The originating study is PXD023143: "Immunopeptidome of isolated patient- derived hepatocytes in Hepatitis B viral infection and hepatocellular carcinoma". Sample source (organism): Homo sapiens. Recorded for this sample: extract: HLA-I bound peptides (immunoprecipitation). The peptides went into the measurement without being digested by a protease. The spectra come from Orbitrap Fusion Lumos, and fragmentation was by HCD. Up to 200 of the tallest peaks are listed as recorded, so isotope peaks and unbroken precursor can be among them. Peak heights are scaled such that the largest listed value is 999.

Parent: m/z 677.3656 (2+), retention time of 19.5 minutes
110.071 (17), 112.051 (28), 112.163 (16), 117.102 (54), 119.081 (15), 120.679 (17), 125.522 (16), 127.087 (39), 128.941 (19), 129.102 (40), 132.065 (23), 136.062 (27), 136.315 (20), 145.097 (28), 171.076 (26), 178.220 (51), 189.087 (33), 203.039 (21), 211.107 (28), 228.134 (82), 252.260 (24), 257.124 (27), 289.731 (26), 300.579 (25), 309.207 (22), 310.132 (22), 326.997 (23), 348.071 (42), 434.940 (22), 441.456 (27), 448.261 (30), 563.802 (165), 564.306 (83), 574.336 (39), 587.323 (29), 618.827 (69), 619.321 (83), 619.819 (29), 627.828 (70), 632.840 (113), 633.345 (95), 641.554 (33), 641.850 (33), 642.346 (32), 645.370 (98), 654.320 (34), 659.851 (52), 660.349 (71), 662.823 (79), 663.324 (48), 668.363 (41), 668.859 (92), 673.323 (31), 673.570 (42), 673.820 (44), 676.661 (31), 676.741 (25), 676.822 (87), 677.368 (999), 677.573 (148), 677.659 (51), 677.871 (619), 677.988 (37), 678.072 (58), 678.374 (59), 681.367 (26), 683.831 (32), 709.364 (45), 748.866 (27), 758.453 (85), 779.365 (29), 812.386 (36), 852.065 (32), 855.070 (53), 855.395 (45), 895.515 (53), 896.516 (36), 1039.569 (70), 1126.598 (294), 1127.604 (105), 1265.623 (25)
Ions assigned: y5 at 574.34, y6 +A at 645.37, y7 +L at 758.45, y8 +H at 895.52, y8++ at 448.26, y10 +GS at 1039.57, y11 +S at 1126.60, y11++ at 563.80, y12++ +Q at 627.83, b2 +VQ at 228.13, b7 at 709.36, b12++ at 632.84, y12-H2O++ at 618.83, y12-NH3++ at 619.32, b2-NH3 at 211.11, a7 at 681.37, prec-H2O++ at 668.36, prec-NH3++ at 668.86, prec++ at 677.37, H immonium at 110.07, y11++ M+1 at 564.31, y12-NH3++ M+1 at 619.82, b12++ M+1 at 633.35, prec++ M+1 at 677.87, prec++ M+2 at 678.37, y8 M+1 at 896.52, y11 M+1 at 1127.60
Candidate: VQSGSHLAAREKA [0.99]
Formula: C56H96N20O19
Theoretical neutral mass: 1352.7161 Da
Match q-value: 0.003
Organism: Homo sapiens
Precursor neutral mass: 1352.717 Da